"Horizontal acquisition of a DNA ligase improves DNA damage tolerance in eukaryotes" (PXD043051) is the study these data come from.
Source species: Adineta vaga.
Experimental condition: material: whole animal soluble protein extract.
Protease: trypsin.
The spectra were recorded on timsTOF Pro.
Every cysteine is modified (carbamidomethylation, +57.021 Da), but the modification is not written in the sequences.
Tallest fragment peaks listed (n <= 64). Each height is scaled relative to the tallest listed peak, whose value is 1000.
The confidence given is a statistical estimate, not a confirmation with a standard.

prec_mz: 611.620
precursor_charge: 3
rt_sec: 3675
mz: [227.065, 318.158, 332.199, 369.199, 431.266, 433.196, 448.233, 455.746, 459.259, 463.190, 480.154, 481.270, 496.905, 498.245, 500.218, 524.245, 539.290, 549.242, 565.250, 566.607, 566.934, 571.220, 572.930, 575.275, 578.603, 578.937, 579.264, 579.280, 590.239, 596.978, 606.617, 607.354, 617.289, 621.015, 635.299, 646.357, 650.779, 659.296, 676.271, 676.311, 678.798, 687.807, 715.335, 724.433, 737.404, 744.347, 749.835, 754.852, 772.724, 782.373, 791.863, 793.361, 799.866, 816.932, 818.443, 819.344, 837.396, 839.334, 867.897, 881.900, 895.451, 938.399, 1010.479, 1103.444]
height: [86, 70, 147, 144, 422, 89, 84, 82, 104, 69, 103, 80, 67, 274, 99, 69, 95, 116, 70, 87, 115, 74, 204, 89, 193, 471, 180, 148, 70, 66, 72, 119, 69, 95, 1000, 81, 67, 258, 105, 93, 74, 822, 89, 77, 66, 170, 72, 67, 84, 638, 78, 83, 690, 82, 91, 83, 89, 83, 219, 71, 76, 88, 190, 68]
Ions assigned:
ion	m/z
y3 +GHR	369.199
y4 +E	498.245
y5 +H	635.299
y5²⁺	318.158
y6 +F	782.373
y7 +L	895.451
y7²⁺	448.233
y8 +D	1010.479
y9²⁺ +F	579.280
y10²⁺ +C	659.296
y11²⁺ +G	687.807
y12²⁺ +I	744.347
y13³⁺ +T[Dehydrated]	524.245
y14³⁺ +Y	578.603
b4	459.259
b6 +GC	676.311
b8 +FD	938.399
y5-H2O	617.289
y10-NH3²⁺	650.779
y11-H2O²⁺	678.798
a4	431.266
internal-GCFD	480.154
Potential peptides:
1. VYT[Dehydrated]IGCFDLFHEGHR [85%]
Theoretical neutral mass: 1831.8464 Da | Intensity explained: 51% | Bond coverage: 12 of 14 | Order taken from the database: G13-R15